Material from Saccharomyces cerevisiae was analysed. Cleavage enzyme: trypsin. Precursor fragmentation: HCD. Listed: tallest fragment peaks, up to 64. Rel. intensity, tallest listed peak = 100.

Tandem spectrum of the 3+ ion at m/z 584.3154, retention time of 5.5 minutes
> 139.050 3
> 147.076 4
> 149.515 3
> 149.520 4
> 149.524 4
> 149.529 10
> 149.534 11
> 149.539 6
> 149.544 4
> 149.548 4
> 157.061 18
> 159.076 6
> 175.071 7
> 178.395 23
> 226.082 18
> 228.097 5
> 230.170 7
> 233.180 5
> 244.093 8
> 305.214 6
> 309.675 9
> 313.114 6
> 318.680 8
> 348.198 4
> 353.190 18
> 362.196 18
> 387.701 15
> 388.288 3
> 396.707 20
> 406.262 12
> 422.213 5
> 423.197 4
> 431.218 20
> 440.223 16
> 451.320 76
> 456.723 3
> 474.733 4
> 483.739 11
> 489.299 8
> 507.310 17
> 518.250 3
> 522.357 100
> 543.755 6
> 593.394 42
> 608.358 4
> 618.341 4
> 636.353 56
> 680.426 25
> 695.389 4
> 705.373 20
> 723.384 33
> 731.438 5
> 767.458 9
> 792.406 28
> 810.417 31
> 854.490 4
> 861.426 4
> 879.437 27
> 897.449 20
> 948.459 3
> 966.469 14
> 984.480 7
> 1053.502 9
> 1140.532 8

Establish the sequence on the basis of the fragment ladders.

Precursor at m/z 584.3154 and 3+, hence neutral mass 1749.924 Da.

y series, C-terminal end first, starting from the mass of water plus a proton (19.018):
y1 451.320: +432.302 = K(+304.21)
y2 522.357: +71.037 = A
y3 593.394: +71.037 = A
y4 680.426: +87.032 = S
y5 767.458: +87.032 = S
y6 854.490: +87.032 = S
Going from the last y ion to the whole peptide (MH+): 896.44 = an unread stretch

b ions read from the N-terminal end; the starting point is a proton (1.007):
b1 406.262: +405.255 = T with the terminal +304.21
b2 507.310: +101.048 = T
b3 636.353: +129.043 = E
b4 723.384: +87.031 = S
b5 810.417: +87.033 = S
b6 897.449: +87.032 = S
b7 984.480: +87.031 = S

The peptide comes out as (+304.21)-TTESSSSSSAAK(+304.21), calculated mass 1749.924 Da.

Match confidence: very strong
Ion assignments: 147.076 is internal SS-CO, 157.061 is internal SS-H2O, 159.076 is internal SA, 175.071 is internal SS, 305.214 is intact tag, 406.262 is b1, 451.320 is y1, 489.299 is b2-H2O, 507.310 is b2, 522.357 is y2, 593.394 is y3, 608.358 is a3, 618.341 is b3-H2O, 636.353 is b3, 680.426 is y4, 695.389 is a4, 705.373 is b4-H2O, 723.384 is b4, 767.458 is y5, 792.406 is b5-H2O, 810.417 is b5, 854.490 is y6, 879.437 is b6-H2O, 897.449 is b6, 966.469 is b7-H2O, 984.480 is b7, 1053.502 is b8-H2O, 1140.532 is b9-H2O